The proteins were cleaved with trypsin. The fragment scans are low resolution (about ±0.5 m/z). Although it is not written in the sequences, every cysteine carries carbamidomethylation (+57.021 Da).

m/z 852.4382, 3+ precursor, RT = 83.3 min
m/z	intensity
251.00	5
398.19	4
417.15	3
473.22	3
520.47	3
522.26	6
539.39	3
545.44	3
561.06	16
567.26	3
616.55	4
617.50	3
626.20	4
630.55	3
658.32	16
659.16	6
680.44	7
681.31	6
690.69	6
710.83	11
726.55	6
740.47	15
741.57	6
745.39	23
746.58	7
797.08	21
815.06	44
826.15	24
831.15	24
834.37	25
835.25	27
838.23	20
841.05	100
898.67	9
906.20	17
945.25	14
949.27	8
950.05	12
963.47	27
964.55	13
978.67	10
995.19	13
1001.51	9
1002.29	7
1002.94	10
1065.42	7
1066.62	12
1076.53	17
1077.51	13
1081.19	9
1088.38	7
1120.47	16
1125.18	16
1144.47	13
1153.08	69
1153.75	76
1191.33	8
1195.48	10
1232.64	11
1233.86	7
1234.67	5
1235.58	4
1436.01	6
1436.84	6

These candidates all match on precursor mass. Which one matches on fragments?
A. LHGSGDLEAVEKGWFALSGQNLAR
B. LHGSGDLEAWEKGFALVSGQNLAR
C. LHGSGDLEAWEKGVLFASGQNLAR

The answer is C. The b and y ions that match come to 15 for A, 19 for B and 23 for C.

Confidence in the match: very high, 99%
Fragment ions:
y4	473.22
y6	658.32
y7	745.39
y9	963.47
y10	1076.53
y12	1232.64
y15++	838.23
y17+++	626.20
y18++	995.19
y20++	1081.19
y22++	1153.08
y23+++	815.06
b2	251.00
b6	567.26
b7	680.44
b10	1066.62
b11	1195.48
b13++	690.69
b14++	740.47
b15++	797.08
b17++	906.20
b18++	949.27
b23++	1191.33
y6 M+1	659.16
y7 M+1	746.58
y9 M+1	964.55
y10 M+1	1077.51